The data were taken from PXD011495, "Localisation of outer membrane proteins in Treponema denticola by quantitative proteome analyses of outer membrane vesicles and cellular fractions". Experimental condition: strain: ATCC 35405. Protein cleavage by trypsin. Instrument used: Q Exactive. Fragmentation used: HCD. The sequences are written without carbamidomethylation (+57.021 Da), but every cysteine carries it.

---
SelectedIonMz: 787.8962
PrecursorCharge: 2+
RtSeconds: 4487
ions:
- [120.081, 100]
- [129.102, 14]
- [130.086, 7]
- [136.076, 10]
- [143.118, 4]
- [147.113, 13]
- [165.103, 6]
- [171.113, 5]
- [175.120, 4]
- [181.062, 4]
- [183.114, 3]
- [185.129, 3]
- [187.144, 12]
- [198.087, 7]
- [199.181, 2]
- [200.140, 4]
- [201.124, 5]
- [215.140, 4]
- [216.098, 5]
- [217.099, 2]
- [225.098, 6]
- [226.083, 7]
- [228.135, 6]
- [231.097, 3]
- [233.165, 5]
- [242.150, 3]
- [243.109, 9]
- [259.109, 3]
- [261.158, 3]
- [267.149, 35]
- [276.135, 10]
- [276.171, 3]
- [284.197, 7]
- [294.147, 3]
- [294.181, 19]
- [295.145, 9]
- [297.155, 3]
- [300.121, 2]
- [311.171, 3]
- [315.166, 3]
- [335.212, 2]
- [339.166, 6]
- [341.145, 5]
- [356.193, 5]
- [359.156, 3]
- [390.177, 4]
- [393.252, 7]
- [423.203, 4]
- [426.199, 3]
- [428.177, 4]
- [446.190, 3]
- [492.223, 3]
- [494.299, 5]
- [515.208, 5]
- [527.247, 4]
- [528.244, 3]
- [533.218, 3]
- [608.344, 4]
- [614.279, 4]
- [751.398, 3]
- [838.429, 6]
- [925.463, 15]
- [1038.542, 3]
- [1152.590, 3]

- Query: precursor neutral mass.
  Neutral mass = 2 × (m/z − 1.00728) = 1573.778 Da.

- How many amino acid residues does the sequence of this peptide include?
  The peptide is 13 residues long.

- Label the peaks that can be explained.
  120.081 -> immonium F, 129.102 -> y1-18, 130.086 -> y1-17, 147.113 -> y1, 183.114 -> internal LS-18, 198.087 -> internal NT-18, 200.140 -> internal NL-28, 201.124 -> internal LS, 216.098 -> internal NT, 228.135 -> internal NL, 231.097 -> internal SE[+14.0157], 243.109 -> internal QN, 267.149 -> a2, 276.135 -> internal FQ, 276.171 -> y2-18, 294.181 -> y2, 295.145 -> b2, 297.155 -> internal NLS-18, 315.166 -> internal NLS, 341.145 -> internal E[+14.0157]NT-18, 356.193 -> internal QNL, 359.156 -> internal E[+14.0157]NT, 390.177 -> internal FQN, 393.252 -> y3, 423.203 -> b3, 446.190 -> internal SE[+14.0157]NT, 494.299 -> y4, 608.344 -> y5, 751.398 -> y6, 838.429 -> y7, 925.463 -> y8, 1038.542 -> y9, 1152.590 -> y10

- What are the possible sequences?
  FFQNLSSE[+14.0157]NTVFK
Match confidence: 90%

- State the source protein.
  Glycine cleavage system P protein, subunit 1 (gcvP1, Q73M84), residues 52 to 64.

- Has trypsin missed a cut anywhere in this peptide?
  No, none.

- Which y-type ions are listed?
  y1, y2, y3, y4, y5, y6, y7, y8, y9 and y10.

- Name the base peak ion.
  Identity of m/z 120.081: immonium F - the immonium ion of phenylalanine.